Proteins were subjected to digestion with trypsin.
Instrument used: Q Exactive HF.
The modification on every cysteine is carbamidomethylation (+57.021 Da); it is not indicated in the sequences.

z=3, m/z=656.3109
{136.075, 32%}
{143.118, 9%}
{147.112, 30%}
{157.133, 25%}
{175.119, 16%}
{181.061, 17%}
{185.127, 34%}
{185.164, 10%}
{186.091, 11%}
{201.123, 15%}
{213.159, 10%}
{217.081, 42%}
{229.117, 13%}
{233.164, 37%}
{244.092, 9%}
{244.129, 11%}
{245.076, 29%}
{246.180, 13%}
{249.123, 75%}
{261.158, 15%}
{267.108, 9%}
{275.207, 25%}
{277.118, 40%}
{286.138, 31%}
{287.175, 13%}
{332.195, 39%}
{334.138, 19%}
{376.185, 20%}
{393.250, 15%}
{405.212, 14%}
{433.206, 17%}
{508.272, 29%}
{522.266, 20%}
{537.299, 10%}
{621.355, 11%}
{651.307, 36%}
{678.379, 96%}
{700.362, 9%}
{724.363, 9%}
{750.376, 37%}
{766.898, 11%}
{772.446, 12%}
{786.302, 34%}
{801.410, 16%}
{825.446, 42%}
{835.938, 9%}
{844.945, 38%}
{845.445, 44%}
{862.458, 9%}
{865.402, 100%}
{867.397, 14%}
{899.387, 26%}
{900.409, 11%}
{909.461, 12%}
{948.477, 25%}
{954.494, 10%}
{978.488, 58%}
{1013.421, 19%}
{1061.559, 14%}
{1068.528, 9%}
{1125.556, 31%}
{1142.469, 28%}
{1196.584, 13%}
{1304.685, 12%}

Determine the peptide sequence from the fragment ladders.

A precursor at m/z 656.3109 with charge 3+ means a neutral mass of 1965.911 Da.

y ladder from the C-terminus, baseline water + proton = 19.018:
y1 147.112: +128.094 = K
y2 246.180: +99.068 = V
y3 393.250: +147.070 = F
y4 508.272: +115.022 = D
y5 621.355: +113.083 = L/I
y6 678.379: +57.024 = G
y7 825.446: +147.067 = F
y8 954.494: +129.048 = E
y9 1068.528: +114.034 = N
Mass difference, last y ion to MH+: 898.39 = residues left unassigned

From the N-terminus, the b series, with one proton (1.007) as its origin:
b2 245.076: +244.069 = a gap, perhaps D + E, or M(+15.99) + P
b? 786.302: +541.226 = residues left unassigned
b? 899.387: +113.085 = L/I
b? 1013.421: +114.034 = N
b? 1142.469: +129.048 = E

Together the steps give {244.069}{541.226}LNEFGLDFVK, with each open stretch written as its mass. Read L as L or I.

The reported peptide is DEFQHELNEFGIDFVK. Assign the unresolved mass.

DE accounts for the 244.069 gap (calc. 244.070).
FQHE accounts for the 541.226 gap (calc. 541.228).
Total: 1965.911 Da calculated, 1965.911 Da from the precursor.

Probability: 99%
Matched peaks:
- 147.11: y1
- 246.18: y2
- 393.25: y3
- 508.27: y4
- 621.36: y5
- 678.38: y6
- 825.45: y7
- 954.49: y8
- 1068.53: y9
- 724.36: y12 2+
- 245.08: b2
- 786.30: b6
- 899.39: b7
- 1013.42: b8
- 1142.47: b9
- 217.08: a2
- 286.14: internal GID
- 376.19: internal IDF
Further peaks fit a co-eluting peptide: FEGVEVDKLFTYFDKK (3+), giving y2 275.21, b2 277.12, b3 334.14, b4 433.21, y4 537.30, y5 700.36, y6 801.41, y7 948.48, y8 1061.56, y10 1304.69